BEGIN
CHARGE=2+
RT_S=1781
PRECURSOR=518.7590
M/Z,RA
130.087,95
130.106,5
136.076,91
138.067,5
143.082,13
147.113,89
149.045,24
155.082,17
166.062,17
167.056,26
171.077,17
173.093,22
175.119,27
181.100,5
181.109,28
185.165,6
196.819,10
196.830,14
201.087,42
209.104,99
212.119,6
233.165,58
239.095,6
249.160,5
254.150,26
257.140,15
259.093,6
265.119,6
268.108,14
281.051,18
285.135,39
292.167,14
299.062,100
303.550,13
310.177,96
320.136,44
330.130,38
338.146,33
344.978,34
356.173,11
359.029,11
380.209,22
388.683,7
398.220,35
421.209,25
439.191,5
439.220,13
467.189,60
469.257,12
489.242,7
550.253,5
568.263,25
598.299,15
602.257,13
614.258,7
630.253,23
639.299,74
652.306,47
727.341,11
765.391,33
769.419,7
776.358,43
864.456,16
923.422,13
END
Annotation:
147.113: y1
310.177: y2
439.220: y3
568.263: y4
639.299: y5
776.358: y6
388.683: y6^2
923.422: y7
398.220: b3
469.257: b4
598.299: b5
727.341: b6
130.087: y1-NH3
292.167: y2-H2O
421.209: y3-H2O
550.253: y4-H2O
380.209: b3-H2O
233.165: a2
173.093: internal-AE-CO
181.109: internal-HA-CO
201.087: internal-AE
209.104: internal-HA
257.140: internal-FH-CO
259.093: internal-EE
285.135: internal-FH
320.136: internal-HAE-H2O
330.130: internal-AEE
338.146: internal-HAE
356.173: internal-FHA
467.189: internal-HAEE
136.076: imm Y
Assignment: LFHAEEYK
Confidence: 0.99
Next best: none found
Calculated mass: 1035.5025 Da | Precursor error: +0.9 ppm | Intensity explained: 67% | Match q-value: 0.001 | Observed mass: 1035.503 Da | Residues whose order the peaks leave open: none

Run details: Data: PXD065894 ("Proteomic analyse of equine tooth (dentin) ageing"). The sample under study is from Equus caballus. Sample details: material: dentin. Digestion enzyme: trypsin. Instrument = Q Exactive HF.